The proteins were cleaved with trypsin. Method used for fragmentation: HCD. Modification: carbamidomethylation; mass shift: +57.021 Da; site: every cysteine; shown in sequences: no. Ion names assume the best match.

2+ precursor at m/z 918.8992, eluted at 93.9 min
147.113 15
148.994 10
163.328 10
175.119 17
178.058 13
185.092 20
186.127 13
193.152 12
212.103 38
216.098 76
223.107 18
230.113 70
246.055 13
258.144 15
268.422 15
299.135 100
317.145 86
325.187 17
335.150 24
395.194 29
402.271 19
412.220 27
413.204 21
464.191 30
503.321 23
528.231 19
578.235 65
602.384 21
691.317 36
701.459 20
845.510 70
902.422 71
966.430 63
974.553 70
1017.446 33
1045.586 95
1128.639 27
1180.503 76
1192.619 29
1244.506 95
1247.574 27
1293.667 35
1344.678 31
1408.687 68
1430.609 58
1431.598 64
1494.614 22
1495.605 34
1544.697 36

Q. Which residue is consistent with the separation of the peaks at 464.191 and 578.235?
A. With a residue mass of 114.043, asparagine (N) matches the gap of 114.044.

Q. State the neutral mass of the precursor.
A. The calculation (m/z − 1.00728) × 2 returns 1835.784 Da.

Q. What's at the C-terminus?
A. It is arginine (R).

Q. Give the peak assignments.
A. 175.119 [y1], 212.103 [b2-H2O], 230.113 [b2], 325.187 [b3-H2O], 335.150 [y2], 412.220 [b4-H2O], 413.204 [b4-NH3], 464.191 [y3], 578.235 [y4], 691.317 [y5], 1017.446 [y8-CH4SO], 1180.503 [y9-CH4SO], 1244.506 [y9], 1430.609 [y11-CH4SO], 1494.614 [y11], 1495.605 [y11 isotope]

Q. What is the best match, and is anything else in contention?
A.
1. QTLSYYDQM[Oxidation]LNECR (confidence 99%)
Probably co-isolated: SQTLDTM[Oxidation]AEGSVVTGVVK (2+), giving 147.113 [y1], 216.098 [b2], 317.145 [b3], 402.271 [y4], 503.321 [y5], 602.384 [y6], 701.459 [y7], 845.510 [y9], 974.553 [y10], 1045.586 [y11], 1192.619 [y12], 1293.667 [y13]